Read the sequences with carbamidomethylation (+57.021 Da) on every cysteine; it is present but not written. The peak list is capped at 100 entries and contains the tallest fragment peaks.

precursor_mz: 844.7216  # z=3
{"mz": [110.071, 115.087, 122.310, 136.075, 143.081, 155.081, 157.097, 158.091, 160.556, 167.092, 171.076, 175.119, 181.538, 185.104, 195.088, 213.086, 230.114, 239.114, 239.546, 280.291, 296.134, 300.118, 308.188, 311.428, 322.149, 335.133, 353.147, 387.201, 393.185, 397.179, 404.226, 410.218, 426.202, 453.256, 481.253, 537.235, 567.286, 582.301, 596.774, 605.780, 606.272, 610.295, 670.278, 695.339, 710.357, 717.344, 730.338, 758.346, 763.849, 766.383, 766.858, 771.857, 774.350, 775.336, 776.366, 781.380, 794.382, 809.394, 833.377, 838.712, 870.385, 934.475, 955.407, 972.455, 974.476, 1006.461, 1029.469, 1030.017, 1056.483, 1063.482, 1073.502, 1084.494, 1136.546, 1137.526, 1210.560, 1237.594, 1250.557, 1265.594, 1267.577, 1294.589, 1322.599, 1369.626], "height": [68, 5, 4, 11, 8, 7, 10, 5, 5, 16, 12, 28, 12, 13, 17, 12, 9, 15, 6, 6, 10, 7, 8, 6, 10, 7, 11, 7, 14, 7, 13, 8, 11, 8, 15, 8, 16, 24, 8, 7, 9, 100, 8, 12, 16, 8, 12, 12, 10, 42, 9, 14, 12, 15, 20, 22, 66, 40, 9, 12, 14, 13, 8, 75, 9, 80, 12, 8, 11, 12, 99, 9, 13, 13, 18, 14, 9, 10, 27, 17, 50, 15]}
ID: (+27.99)-RPGAAEPSPDGTTGHTYNQYTQR
Confidence: probable
Runners-up: none close
PTMs: formylation on the N-terminus
Mass error: +0.2 ppm
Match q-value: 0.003
From protein: Fibronectin (Fn1, P11276)
Protein's organism: Mus musculus
Fragment matches:
H immonium 110.071
int AA-CO 115.087
Y immonium 136.075
int AA 143.081
int PG 155.081
y1-NH3 158.091
int GH-CO 167.092
y1 175.119
b1 185.104
int GH 195.088
int PD 213.086
int TQ 230.114
int HT 239.114
int TGH 296.134
int SPD 300.118
b3-NH3 322.149
y3-NH3 387.201
b4-NH3 393.185
y3 404.226
b4 410.218
int PGAAE 426.202
a5 453.256
b5 481.253
y4 567.286
a6 582.301
y9-H2O^2+ 596.774
y9^2+ 605.780
b6 610.295
y5 695.339
b15^2+ 730.338
y13^2+ 763.849
a8 766.383
b16-H2O^2+ 771.857
b8-H2O 776.366
b8 794.382
y6 809.394
prec-H2O^3+ 838.712
y7 972.455
b10 1006.461
y8-NH3 1056.483
b11 1063.482
y8 1073.502
y9 1210.560
y10-NH3 1250.557
b13 1265.594
y10 1267.577
b14 1322.599

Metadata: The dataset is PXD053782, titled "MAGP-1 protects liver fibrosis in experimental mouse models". Sample: Mus musculus. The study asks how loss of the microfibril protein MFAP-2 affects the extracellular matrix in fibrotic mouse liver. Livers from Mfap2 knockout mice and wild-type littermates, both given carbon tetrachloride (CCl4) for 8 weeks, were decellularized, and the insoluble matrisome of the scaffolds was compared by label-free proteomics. Recorded for this sample: material: liver extracellular matrix scaffold; genotype: wild type (Mfap2+/+ littermate); treatment: carbon tetrachloride (CCl4) injection; time: 8 weeks of CCl4; extract: decellularized insoluble matrix, in-solution digest. Digestion was done with trypsin. Which instrument and fragmentation? LTQ Orbitrap Elite and HCD.